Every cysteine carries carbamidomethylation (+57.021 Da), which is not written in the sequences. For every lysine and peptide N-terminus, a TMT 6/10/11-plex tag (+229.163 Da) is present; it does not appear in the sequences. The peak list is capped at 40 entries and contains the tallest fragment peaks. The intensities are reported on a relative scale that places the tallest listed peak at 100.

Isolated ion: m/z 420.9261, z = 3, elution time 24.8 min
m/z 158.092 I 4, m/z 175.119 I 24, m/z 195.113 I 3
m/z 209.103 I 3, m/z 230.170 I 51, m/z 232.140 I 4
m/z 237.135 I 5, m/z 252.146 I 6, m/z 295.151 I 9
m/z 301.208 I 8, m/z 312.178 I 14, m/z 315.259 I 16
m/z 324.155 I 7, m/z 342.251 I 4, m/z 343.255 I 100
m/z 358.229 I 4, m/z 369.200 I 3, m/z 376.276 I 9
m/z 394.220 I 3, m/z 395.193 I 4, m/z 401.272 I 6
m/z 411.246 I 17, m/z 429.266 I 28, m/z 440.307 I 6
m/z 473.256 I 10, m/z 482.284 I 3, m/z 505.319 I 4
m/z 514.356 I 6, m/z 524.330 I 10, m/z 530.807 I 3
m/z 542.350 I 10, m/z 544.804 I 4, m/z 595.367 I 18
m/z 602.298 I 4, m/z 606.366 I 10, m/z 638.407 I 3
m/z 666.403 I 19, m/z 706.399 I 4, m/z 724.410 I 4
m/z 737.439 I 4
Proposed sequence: LPPEALVHR
Match confidence: confident, 99%
Mass error: +0.9 ppm | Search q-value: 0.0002 | Measured neutral mass: 1259.756 Da | Order not shown by the fragments: none
Fragment assignments: y1-NH3 158.092, y1 175.119, internal PP 195.113, intact tag 230.170, internal VH 237.135, y2-NH3 295.151, y2 312.178, a1 315.259, internal PPE 324.155, b1 343.255, y3-NH3 394.220, internal PPEA 395.193, y3 411.246, b2 440.307, y4 524.330, y5 595.367, a4 638.407, b4 666.403, y6-H2O 706.399, y6 724.410, b5 737.439

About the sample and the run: The sample was obtained from Rattus norvegicus. Digest: trypsin. Spectra were recorded on Orbitrap Fusion using HCD fragmentation.